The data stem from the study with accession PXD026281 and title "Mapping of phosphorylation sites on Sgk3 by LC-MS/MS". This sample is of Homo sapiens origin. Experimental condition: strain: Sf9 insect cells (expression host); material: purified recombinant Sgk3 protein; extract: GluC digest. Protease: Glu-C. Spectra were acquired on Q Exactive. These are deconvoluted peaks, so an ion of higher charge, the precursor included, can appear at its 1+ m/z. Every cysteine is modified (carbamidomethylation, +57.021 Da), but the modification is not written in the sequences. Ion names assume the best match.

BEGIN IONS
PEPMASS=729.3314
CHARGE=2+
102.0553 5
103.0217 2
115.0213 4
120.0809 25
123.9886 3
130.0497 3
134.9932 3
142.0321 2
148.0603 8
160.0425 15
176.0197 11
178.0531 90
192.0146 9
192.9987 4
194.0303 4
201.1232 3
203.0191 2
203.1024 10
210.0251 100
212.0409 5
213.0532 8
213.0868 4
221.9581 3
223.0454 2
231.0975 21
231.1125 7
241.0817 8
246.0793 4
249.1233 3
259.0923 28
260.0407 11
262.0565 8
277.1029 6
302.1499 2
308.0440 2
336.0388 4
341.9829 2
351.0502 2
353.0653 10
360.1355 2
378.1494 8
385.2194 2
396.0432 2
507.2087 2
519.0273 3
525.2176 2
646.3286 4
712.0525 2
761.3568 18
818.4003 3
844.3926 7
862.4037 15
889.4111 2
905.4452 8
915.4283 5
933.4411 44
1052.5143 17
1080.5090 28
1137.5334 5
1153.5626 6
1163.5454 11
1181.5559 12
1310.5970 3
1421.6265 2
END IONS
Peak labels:
mz,ion
102.06,imm(E)
120.08,imm(F)
130.05,y1-H2O
148.06,y1
201.12,a2
259.09,y2-H2O
277.10,y2
360.14,y3-H2O
378.15,y3
385.22,b3
507.21,y4-H2O
525.22,y4
646.33,b5
761.36,b6
844.39,b7-H2O
862.40,b7
905.45,a8
915.43,b8-H2O
933.44,b8
1052.51,a9
1080.51,b9
1153.56,a10
1163.55,b10-H2O
1181.56,b10
1310.60,b11
Possible sequences:
1) DIRNFDTAFTEE (prob. 99%)
Modifications: none
Molecular formula: C63H92N16O24
Monoisotopic mass: 1456.6470 Da
Precursor error: +0.8 ppm
Explained intensity: 41%
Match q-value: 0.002
Source protein: Serine/threonine-protein kinase Sgk3 (SGK3, Q96BR1)
Location: 445-456
Species: Homo sapiens
Observed mass: 1456.648 Da
Residues the ladder does not order: D1-R3, N4-F5